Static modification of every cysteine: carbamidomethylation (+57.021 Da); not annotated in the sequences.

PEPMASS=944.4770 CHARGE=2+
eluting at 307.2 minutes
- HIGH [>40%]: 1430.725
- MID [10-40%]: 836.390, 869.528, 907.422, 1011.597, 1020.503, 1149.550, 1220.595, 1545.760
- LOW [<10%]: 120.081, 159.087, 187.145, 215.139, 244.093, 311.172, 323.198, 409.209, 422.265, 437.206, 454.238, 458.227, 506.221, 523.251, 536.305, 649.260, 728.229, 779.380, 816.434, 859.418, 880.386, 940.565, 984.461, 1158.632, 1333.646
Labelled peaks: y6 779.380, y7 836.390, y8 907.422, y9 1020.503, y10 1149.550, y11 1220.595, y13 1430.725, y14 1545.760, b2 215.139, b4 458.227, y5-NH3 649.260, a2 187.145, internal-QD 244.093
What it could be: {"TLQDPLAELAGLW[+31.9898]SEGR": 0.80}

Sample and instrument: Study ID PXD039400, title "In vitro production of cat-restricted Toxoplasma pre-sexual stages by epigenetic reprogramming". The study covers Homo sapiens and Toxoplasma gondii RH. Sample conditions: strain: RH AP2XII-1 mAID / AP2XI-2 mAID; material: infected human foreskin fibroblast cells; genotype: AP2XII-1 and AP2XI-2 conditional double knockdown (auxin-inducible degron); treatment: indole-3-acetic acid (AP2 depletion); time: 48 h; medium: DMEM with 10% fetal bovine serum. Cleavage enzyme: trypsin. Data acquired on Q Exactive HF.